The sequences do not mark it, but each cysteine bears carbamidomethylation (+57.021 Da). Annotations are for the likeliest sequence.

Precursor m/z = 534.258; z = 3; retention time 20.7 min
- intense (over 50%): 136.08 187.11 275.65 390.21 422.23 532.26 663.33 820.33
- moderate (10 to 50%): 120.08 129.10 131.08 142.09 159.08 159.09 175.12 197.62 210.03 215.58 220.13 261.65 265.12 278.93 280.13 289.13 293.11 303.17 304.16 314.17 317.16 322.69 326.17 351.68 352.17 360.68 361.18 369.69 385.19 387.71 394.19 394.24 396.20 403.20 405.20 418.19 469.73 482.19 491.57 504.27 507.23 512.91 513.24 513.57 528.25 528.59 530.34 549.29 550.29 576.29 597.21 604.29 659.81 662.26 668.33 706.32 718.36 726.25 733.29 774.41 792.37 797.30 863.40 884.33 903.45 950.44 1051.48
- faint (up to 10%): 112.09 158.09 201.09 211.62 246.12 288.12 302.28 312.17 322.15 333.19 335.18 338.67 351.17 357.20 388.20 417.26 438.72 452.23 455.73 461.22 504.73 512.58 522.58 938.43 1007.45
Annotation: 112.09: imm(R-NH3) | 131.08: int SA-CO | 158.09: y(1)-NH3 | 159.08: int SA | 159.09: imm(W) | 175.12: y(1) | 201.09: int AE | 211.62: b(4)++ | 275.65: b(5)++ | 280.13: y(5)-NH3++ | 288.12: int SAE | 317.16: b(6)-H2O++ | 326.17: b(6)++ | 333.19: y(3) | 360.68: b(7)-H2O++ | 361.18: b(7)-NH3++ | 369.69: b(7)++ | 390.21: y(4) | 396.20: b(8)-H2O++ | 405.20: b(8)++ | 422.23: b(4) | 461.22: b(9)-NH3++ | 469.73: b(9)++ | 504.73: b(10)-NH3++ | 513.24: b(10)++ | 528.25: p-H2O+++ | 528.59: p-NH3+++ | 550.29: b(5) | 576.29: y(5) | 663.33: y(6) | 792.37: y(7) | 863.40: y(8) | 950.44: y(9) | 1051.48: y(10)
Hits:
1. RAGHQTSAESWGTGR [99%]
Mods: none | Elemental formula: C65H101N25O23 | Monoisotopic mass: 1599.7502 Da | From protein: Large ribosomal subunit protein uL4 C-terminal domain-containing protein (Esi_0454_0002, D7G1N6) | Species: Ectocarpus siliculosus | Order not fixed by the main ion series: R1-H4, T13-G14

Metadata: Species of origin: Ectocarpus siliculosus. Proteins were subjected to digestion with trypsin. Instrument used: Q Exactive HF-X. Fragmentation used: HCD.